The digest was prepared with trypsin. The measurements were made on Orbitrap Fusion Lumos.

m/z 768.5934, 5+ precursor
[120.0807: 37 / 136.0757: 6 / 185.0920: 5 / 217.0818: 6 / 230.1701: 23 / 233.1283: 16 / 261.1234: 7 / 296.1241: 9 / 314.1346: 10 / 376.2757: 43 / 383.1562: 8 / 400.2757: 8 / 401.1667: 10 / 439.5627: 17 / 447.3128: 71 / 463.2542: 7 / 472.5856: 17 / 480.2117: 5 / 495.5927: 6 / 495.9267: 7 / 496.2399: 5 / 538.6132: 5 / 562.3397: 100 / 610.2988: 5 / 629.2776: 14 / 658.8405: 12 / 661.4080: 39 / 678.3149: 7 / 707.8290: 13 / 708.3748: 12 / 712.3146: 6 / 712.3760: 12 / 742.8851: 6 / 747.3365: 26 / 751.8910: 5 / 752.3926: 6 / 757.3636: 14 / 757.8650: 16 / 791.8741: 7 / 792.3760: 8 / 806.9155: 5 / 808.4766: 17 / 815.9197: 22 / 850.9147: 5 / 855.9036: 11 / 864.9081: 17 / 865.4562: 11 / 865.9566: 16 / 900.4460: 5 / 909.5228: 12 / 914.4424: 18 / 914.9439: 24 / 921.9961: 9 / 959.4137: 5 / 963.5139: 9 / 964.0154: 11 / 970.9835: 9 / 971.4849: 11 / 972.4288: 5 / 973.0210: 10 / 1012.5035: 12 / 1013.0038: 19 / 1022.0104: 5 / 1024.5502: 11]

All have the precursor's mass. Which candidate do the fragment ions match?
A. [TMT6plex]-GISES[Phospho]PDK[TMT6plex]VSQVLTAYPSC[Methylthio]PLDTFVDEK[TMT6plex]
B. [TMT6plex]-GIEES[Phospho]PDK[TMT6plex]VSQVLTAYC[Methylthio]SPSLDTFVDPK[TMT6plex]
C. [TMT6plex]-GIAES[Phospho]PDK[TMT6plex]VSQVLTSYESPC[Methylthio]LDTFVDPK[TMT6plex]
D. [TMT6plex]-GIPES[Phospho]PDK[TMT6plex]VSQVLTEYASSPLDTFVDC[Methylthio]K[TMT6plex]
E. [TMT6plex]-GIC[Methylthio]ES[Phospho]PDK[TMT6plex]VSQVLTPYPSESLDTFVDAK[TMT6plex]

(E)
Totals of matched b and y ions: 2 for A, 3 for B, 2 for C, 2 for D and 14 for E.

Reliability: good
Peak assignments:
120.0807 immonium F
136.0757 immonium Y
185.0920 PS internal
217.0818 SE internal
230.1701 whole tag
233.1283 PY-28 internal
261.1234 PY internal
296.1241 PSE-18 internal
314.1346 PSE internal
376.2757 y1
400.2757 b2
401.1667 PSES internal
447.3128 y2
562.3397 y3
629.2776 PSESLD internal
658.8405 b8-98^2
661.4080 y4
678.3149 b4
707.8290 b8^2
708.3748 b9-98^2
747.3365 b5-98
751.8910 b10-98^2
752.3926 b10-98^2 13C
757.3636 b9^2
757.8650 b9^2 13C
791.8741 b10-18^2
792.3760 b10-18^2 13C
808.4766 y5
815.9197 b11-98^2
855.9036 b11-18^2
864.9081 b11^2
865.4562 b12-98^2
865.9566 b12-98^2 13C
909.5228 y6
914.4424 b12^2
914.9439 b12^2 13C
921.9961 b13-98^2
959.4137 b7-98
970.9835 b13^2
971.4849 b13^2 13C
1012.5035 b14-18^2
1013.0038 b14-17^2
1024.5502 y7